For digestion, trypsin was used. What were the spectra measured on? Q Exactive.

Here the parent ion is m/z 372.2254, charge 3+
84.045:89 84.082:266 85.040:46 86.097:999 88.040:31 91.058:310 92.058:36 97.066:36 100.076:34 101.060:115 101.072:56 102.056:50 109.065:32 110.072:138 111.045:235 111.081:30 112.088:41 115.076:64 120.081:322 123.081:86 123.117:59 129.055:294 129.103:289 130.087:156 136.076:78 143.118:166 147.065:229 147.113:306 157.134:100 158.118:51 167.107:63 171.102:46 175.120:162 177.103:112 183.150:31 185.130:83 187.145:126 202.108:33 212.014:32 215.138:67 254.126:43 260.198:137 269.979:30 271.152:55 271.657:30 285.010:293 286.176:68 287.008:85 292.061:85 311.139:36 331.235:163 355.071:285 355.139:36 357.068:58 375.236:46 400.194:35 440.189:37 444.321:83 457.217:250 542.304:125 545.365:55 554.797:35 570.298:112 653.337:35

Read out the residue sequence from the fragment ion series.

A neutral mass of 1113.654 Da follows from the precursor at m/z 372.2254 with charge 3+.

The y series goes from the C-terminus, and its starting value is water plus a proton (19.018):
y1 147.113: +128.095 = K
y2 260.198: +113.085 = L/I
y3 331.235: +71.037 = A
y4 444.321: +113.086 = L/I
y5 545.365: +101.044 = T
Subtract the last y ion from the whole peptide (MH+): 569.30 = an unread stretch

From a start of one proton (1.007), the b ions read from the N-terminal end:
b2 271.152: +270.145 = perhaps N + R (order unknown)
b3 400.194: +129.042 = E
b4 457.217: +57.023 = G
b5 570.298: +113.081 = L/I

The steps fix <gap 270.145>EGLTLALK, where a mass stands for residues that they leave open. Any L could be I.

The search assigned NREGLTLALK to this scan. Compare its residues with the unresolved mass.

NR weighs 270.144, for the gap of 270.145.
Its calculated mass is 1113.651 Da, and the precursor gives 1113.654.

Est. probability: 99%
What each peak is: 147.113 y1+, 260.198 y2+, 331.235 y3+, 444.321 y4+, 545.365 y5+, 271.152 b2+, 400.194 b3+, 457.217 b4+, 570.298 b5+, 129.103 y1-H2O+, 130.087 y1-NH3+, 254.126 b2-NH3+, 440.189 b4-NH3+, 653.337 b6-H2O+, 542.304 a5+, 286.176 int(TLA), 84.045 immonium E-H2O, 84.082 immonium K-NH3, 86.097 immonium L/I, 102.056 immonium E, 112.088 immonium R-NH3